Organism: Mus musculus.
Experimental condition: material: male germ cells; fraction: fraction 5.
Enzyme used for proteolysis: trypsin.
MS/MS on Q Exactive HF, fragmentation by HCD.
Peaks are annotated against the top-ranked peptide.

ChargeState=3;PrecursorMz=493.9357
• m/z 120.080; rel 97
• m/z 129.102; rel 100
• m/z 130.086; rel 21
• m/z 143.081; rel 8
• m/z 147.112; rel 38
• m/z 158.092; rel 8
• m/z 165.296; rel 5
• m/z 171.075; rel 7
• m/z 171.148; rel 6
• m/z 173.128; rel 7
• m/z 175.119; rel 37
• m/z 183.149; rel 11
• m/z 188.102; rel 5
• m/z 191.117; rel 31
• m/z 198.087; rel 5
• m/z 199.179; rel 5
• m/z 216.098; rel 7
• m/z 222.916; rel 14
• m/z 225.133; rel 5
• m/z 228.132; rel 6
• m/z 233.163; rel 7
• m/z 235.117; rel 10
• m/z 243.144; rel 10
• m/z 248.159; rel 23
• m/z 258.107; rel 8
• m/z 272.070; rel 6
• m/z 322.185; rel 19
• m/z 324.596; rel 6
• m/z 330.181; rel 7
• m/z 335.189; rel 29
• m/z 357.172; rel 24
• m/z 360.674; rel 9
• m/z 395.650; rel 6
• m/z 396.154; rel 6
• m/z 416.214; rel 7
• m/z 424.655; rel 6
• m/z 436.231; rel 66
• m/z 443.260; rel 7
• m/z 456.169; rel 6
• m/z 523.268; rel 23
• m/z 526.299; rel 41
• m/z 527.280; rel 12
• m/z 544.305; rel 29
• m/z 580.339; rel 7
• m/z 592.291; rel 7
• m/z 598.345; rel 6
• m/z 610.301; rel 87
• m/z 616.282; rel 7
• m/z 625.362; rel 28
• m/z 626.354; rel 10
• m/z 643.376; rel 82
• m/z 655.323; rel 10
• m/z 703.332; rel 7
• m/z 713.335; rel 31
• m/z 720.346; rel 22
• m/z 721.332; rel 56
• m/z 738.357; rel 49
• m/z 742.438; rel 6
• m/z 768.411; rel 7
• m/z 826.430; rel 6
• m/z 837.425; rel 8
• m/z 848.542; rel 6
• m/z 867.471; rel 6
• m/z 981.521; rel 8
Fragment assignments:
| m/z | ion |
|---|---|
| 147.11 | y1 +K |
| 248.16 | y2 +T |
| 335.19 | y3 +S |
| 523.27 | y5 +ST |
| 610.30 | y6 +S |
| 738.36 | y7 +Q |
| 837.43 | y8 +V |
| 243.14 | b2 +KN |
| 443.26 | b4 +SL |
| 544.31 | b5 +T |
| 643.38 | b6 +V |
| 742.44 | b7 +V |
| 129.10 | y1-H2O |
| 130.09 | y1-NH3 |
| 592.29 | y6-H2O |
| 720.35 | y7-H2O |
| 721.33 | y7-NH3 |
| 360.67 | y7-H2O++ |
| 225.13 | b2-H2O |
| 526.30 | b5-H2O |
| 527.28 | b5-NH3 |
| 625.36 | b6-H2O |
| 188.10 | internal-QS-CO |
| 198.09 | internal-QS-H2O |
| 216.10 | internal-QS |
| 228.13 | internal-VQ |
| 416.21 | internal-NSLT |
Call: KNSLTVVQSSTSTK [99%]
Mass error: -5.9 ppm; Share of listed intensity explained: 58%; Backbone bonds with an ion: 10 of 13; Protein match: MKIAA0044 protein (Ppp2r5c, Q6ZQK4); Species: Mus musculus; Measured neutral mass: 1478.785 Da